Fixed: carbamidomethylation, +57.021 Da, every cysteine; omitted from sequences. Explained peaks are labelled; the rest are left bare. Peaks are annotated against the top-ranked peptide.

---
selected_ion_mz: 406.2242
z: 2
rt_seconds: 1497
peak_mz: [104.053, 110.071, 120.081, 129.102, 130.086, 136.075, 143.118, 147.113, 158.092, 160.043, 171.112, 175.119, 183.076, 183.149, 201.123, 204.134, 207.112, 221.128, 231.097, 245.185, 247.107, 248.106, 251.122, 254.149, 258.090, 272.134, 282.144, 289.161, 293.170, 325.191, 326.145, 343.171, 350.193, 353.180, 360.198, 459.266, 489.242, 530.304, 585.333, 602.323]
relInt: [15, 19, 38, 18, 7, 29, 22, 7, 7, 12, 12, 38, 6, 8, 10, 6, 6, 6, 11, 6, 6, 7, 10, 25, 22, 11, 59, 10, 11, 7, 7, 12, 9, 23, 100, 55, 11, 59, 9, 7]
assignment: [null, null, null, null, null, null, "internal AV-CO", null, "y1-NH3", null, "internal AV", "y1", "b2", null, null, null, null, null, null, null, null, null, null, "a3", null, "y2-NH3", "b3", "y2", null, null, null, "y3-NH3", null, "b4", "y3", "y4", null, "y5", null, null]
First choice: [-17.0265]-QAVAVANR [secure]
Modifications: cyclisation to pyroglutamate on the N-terminus | Formula: C34H58N12O11 | Calculated monoisotopic mass: 810.4348 Da | Precursor mass error: -1.2 ppm | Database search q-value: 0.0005 | Measured neutral mass: 810.434 Da

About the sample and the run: Peptides were produced with trypsin as the protease. Spectrometer: Q Exactive.